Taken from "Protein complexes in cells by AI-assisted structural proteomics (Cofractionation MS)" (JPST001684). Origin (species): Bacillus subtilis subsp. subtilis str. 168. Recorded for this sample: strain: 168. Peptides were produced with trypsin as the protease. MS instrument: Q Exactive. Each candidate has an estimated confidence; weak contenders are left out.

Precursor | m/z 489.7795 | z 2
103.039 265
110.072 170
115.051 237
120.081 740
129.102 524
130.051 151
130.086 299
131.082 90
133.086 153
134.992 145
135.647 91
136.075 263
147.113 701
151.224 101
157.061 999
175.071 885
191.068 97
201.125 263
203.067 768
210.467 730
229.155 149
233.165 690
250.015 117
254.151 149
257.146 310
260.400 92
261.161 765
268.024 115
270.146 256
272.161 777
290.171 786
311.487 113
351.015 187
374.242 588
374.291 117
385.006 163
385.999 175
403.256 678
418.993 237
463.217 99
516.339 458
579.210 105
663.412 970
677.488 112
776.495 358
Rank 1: SDIFLIE(me)K
Probability correct: 0.90
Could also be: none
PTMs: methylation on E7; Elemental formula: C46H75N9O14; Calculated monoisotopic mass: 977.5433 Da; Bonds covered: 6 of 7; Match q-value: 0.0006; Species: Bacillus subtilis
Fragment ions: {"imm(F)": 120.081, "y1-H2O+": 129.102, "y1-NH3+": 130.086, "y1+": 147.113, "a2+": 175.071, "b2+": 203.067, "int(IF-CO)": 233.165, "int(IF)": 261.161, "y2-H2O+": 272.161, "y2+": 290.171, "int(IFL)": 374.242, "y3+": 403.256, "b4+": 463.217, "y4+": 516.339, "y5+": 663.412, "y6+": 776.495}